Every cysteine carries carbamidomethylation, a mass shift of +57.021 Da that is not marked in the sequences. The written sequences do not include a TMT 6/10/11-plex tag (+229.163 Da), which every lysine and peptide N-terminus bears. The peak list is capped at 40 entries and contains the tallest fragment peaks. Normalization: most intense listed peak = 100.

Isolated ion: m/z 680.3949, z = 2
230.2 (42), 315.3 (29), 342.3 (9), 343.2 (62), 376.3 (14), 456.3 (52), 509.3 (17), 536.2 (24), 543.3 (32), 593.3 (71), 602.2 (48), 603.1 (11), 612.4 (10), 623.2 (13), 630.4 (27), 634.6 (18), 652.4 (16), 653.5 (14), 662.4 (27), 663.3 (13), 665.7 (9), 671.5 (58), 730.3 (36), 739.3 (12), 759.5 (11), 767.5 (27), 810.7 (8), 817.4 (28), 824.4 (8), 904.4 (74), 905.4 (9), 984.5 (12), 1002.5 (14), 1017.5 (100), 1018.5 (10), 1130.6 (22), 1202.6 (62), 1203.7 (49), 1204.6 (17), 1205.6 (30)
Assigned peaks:
y1 +K	376.3
y2 +C	536.2
y3 +G	593.3
y4 +H	730.3
y5 +S	817.4
y6 +S	904.4
y7 +I	1017.5
y7++	509.3
b1 +I	343.2
b2 +I	456.3
b3 +S	543.3
b4 +S	630.4
b5 +H	767.5
b6 +G	824.4
b7 +C	984.5
b4-H2O	612.4
a1	315.3
precursor-H2O++	671.5
y6 13C	905.4
y7 13C	1018.5
Top hit: IISSHGCK - very high, 99%
Formula: C53[13C]8H104N14[15N]2O16S
Intensity explained: 61%
Protein's organism: Homo sapiens

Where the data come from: The sample derives from Homo sapiens. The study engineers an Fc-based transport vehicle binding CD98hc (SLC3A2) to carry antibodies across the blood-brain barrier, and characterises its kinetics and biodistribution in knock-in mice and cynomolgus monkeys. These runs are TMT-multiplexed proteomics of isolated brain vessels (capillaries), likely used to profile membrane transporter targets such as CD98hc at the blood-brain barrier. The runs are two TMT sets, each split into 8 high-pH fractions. Digestion of the proteins employed trypsin. Fragmentation was carried out by CID, with Orbitrap Fusion as the instrument. Fragment masses are of low resolution, good to about 0.5 m/z.